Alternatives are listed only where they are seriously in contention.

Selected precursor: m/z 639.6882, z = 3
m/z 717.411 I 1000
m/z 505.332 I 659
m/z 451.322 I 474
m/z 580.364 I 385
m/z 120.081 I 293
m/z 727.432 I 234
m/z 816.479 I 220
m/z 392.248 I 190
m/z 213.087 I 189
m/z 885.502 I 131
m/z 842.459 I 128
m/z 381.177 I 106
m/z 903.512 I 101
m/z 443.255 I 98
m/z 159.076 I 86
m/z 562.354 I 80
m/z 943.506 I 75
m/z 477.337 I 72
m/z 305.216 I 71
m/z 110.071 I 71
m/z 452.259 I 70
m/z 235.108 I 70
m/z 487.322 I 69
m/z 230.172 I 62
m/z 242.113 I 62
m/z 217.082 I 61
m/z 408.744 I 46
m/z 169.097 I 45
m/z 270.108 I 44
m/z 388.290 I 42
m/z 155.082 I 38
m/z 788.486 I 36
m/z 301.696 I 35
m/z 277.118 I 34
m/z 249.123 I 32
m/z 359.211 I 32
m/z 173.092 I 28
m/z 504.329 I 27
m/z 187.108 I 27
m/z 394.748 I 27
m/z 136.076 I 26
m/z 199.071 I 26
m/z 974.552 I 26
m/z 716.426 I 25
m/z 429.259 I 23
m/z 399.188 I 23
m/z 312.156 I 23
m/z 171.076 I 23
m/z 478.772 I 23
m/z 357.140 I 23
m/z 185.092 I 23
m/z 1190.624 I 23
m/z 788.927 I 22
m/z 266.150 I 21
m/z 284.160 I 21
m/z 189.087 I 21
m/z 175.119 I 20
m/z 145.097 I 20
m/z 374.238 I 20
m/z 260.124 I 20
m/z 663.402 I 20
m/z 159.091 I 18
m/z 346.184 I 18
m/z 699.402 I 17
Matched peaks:
- y1 +K(+304.21), 451.322
- y2 +E, 580.364
- y3 +F, 727.432
- y4 +D, 842.459
- y5 +T, 943.506
- b1 +(+304.21)-S, 392.248
- b2 +L, 505.332
- b4 +PD, 717.411
- b5 +V, 816.479
- b6 +S, 903.512
- b7 +A, 974.552
- b9 +TD, 1190.624
- y2-H2O, 562.354
- b2-H2O, 487.322
- b4-H2O, 699.402
- b6-H2O, 885.502
- a2, 477.337
- a5, 788.486
- int AT-CO, 145.097
- int AT-H2O, 155.082
- int SA, 159.076
- int VS-H2O, 169.097
- int AT, 173.092
- int PD-CO, 185.092
- int VS, 187.108
- int TD-CO, 189.087
- int TD-H2O, 199.071
- int PD, 213.087
- int TD, 217.082
- int SAT-H2O, 242.113
- int FE-CO, 249.123
- int SAT, 260.124
- int FE, 277.118
- int PDV, 312.156
- int PDVS, 399.188
- imm(F), 120.081
- whole tag, 305.216
Likeliest peptide: (+304.21)-SLPDVSATDFEK(+304.21)
Reliability: very high
Also possible: n/a
Mods: a TMTpro tag on the N-terminus and a TMTpro tag on K12
Formula: C73[13C]14H139N15[15N]4O28
Theoretical neutral mass: 1916.0388 Da
Intensity explained: 83%
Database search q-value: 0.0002
Species: Homo sapiens
Residues the ladder does not order: P3-D4

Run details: Species of origin: Homo sapiens. Conditions of this sample: material: cells. The digestion used trypsin. Ions fragmented via HCD.